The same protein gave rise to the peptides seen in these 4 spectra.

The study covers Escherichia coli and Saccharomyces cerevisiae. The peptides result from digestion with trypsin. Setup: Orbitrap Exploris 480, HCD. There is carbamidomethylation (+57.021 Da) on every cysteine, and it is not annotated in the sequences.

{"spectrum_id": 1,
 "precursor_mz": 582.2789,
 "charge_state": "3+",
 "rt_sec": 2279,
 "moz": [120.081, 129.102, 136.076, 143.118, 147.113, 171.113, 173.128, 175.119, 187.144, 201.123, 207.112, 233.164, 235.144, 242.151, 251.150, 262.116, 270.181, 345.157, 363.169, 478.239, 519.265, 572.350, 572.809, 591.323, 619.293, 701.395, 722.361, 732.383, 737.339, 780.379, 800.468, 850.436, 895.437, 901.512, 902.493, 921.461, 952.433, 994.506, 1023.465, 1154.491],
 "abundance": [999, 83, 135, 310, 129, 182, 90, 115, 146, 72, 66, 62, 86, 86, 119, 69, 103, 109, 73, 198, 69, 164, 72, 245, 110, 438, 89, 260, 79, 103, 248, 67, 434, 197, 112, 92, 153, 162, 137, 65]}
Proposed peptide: HSGPVIMAGDFNAWSR
Reliability: 0.99
Identified fragments:
- imm. F, 120.081
- y1, 175.119
- int(AWS), 345.157
- b5, 478.239
- y4, 519.265
- b6, 591.323
- b7, 722.361
- y6, 780.379
- b9, 850.436
- y8, 952.433
- y9, 1023.465
- y10, 1154.491

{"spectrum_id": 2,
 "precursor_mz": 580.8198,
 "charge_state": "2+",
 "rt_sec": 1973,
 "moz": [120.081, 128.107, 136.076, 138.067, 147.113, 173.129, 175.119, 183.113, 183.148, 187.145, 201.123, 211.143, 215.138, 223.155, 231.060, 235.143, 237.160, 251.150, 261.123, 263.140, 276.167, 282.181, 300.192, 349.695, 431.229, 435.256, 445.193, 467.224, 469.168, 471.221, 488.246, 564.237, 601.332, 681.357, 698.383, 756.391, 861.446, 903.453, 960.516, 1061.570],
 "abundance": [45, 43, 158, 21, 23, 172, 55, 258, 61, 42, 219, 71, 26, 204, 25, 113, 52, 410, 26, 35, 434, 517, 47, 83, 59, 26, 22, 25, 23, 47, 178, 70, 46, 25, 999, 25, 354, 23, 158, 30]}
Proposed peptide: VTVYPLPDTR
Reliability: 0.99
Identified fragments:
- imm. Y, 136.076
- a2, 173.129
- y1, 175.119
- b2-H2O, 183.113
- int(PL-CO), 183.148
- b2, 201.123
- int(PL), 211.143
- int(VY-CO), 235.143
- int(YP), 261.123
- int(VY), 263.140
- y2, 276.167
- b3-H2O, 282.181
- b3, 300.192
- y6^2, 349.695
- y7^2, 431.229
- y4-NH3, 471.221
- y4, 488.246
- y5, 601.332
- y6-NH3, 681.357
- y6, 698.383
- y7, 861.446
- y8, 960.516
- y9, 1061.570

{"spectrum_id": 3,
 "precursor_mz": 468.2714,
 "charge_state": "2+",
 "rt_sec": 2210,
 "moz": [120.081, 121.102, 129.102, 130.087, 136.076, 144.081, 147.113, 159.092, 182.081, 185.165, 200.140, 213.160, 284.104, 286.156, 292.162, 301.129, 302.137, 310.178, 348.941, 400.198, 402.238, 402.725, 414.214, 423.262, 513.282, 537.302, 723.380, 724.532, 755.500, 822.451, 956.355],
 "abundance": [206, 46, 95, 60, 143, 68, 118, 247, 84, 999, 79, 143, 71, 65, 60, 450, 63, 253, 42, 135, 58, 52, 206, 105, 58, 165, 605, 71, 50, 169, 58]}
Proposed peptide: LVWNIYK
Reliability: 0.99
Identified fragments:
- y1-H2O, 129.102
- y1-NH3, 130.087
- imm. Y, 136.076
- y1, 147.113
- imm. W, 159.092
- a2, 185.165
- b2, 213.160
- int(VW), 286.156
- int(WN), 301.129
- y2, 310.178
- int(VWN), 400.198
- int(WNI), 414.214
- y3, 423.262
- b4, 513.282
- y4, 537.302
- y5, 723.380
- y6, 822.451

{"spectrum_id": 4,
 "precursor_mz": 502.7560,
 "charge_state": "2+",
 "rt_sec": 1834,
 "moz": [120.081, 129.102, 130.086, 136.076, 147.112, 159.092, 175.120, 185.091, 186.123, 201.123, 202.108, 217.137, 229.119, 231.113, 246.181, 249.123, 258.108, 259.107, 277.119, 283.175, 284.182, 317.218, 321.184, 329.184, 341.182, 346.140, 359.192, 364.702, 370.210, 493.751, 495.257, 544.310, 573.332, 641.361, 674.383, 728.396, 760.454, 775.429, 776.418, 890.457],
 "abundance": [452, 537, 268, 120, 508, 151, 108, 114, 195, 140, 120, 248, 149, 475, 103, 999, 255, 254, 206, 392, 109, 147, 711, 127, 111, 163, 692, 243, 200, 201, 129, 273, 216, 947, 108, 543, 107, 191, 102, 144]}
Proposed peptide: EFSPGKPDK
Reliability: 0.99
Identified fragments:
- imm. F, 120.081
- y1-H2O, 129.102
- y1-NH3, 130.086
- y1, 147.112
- int(SP), 185.091
- int(GK), 186.123
- a2, 249.123
- b2-H2O, 259.107
- b2, 277.119
- int(PGK), 283.175
- y6^2, 321.184
- y3-H2O, 341.182
- b3-H2O, 346.140
- y3, 359.192
- y7^2, 364.702
- int(SPGK), 370.210
- p-H2O^2, 493.751
- int(PGKPD), 495.257
- y5, 544.310
- y6, 641.361
- y7, 728.396

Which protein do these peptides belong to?
UPF0294 protein YafD (yafD, P0A8U4, Escherichia coli).

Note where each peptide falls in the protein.
LVWNIYK (47-53), VTVYPLPDTR (139-148), HSGPVIMAGDFNAWSR (181-196), EFSPGKPDK (258-266).

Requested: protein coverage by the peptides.
42 of the 266 residues, or 16%.